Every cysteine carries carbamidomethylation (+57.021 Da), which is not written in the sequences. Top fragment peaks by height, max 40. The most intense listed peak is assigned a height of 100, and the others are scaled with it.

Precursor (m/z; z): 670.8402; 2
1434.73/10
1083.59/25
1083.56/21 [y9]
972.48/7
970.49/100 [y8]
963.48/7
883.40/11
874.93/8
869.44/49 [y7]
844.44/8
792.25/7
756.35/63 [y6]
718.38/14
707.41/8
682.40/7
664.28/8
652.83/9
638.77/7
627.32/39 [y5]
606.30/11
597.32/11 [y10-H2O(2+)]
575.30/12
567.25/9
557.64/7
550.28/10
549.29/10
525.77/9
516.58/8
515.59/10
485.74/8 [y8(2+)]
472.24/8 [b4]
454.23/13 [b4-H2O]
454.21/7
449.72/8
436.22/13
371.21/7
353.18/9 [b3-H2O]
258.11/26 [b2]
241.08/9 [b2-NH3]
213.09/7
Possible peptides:
1) EQITLEFADFK, very strong
Mods: none
Error: -0.1 ppm
Matched intensity: 57%
Backbone bonds with an ion: 5 of 10
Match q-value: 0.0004
Source protein: Prefoldin subunit beta (NEF87_003398, A0ABY6HUB8)
Organism: Candidatus Lokiarchaeum

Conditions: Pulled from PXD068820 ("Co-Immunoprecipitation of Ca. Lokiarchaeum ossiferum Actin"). Material from Candidatus Lokiarchaeum ossiferum was analysed. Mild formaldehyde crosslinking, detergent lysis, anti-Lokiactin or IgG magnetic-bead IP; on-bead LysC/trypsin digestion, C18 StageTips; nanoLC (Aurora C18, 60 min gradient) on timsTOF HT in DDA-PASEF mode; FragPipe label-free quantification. Conditions of this sample: material: formaldehyde-crosslinked cell lysate; treatment: anti-Lokiactin antibody pull-down; extract: immunoprecipitation, on-bead digest. Proteins were proteolysed with trypsin. MS/MS acquired on timsTOF HT.